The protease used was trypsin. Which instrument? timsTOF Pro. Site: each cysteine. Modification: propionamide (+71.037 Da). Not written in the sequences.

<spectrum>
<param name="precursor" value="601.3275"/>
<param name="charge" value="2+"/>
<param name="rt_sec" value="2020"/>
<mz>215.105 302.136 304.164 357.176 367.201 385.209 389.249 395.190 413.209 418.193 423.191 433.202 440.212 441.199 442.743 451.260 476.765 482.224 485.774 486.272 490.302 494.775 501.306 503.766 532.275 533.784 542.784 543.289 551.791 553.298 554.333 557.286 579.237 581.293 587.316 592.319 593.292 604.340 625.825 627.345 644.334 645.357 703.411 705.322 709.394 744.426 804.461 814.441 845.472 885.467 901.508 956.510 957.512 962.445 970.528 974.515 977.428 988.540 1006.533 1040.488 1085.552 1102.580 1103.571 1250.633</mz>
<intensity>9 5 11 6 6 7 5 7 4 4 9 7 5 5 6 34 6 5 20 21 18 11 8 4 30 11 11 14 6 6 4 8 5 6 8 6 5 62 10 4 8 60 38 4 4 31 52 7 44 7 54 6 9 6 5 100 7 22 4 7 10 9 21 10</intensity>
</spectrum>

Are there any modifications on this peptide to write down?
No, there is none to report.

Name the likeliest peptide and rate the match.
{"VQETVLVEER": "confident"}

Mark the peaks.
mz,ion
304.164,y2
357.176,b3
433.202,y3
440.212,b4-H2O
441.199,b4-NH3
532.275,y4
542.784,y9-H2O++
543.289,y9-H2O++ M+1
551.791,y9++
557.286,b5
592.319,prec-H2O++
627.345,y5-H2O
645.357,y5
744.426,y6
845.472,y7
956.510,y8-H2O
974.515,y8
1085.552,y9-NH3
1102.580,y9

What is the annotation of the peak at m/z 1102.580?
Peak m/z 1102.580 -> y9: the last 9 residues (QETVLVEER), charge 1+.

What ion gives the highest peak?
The signal at m/z 974.515 is annotated y8: the last 8 residues (ETVLVEER), charge 1+.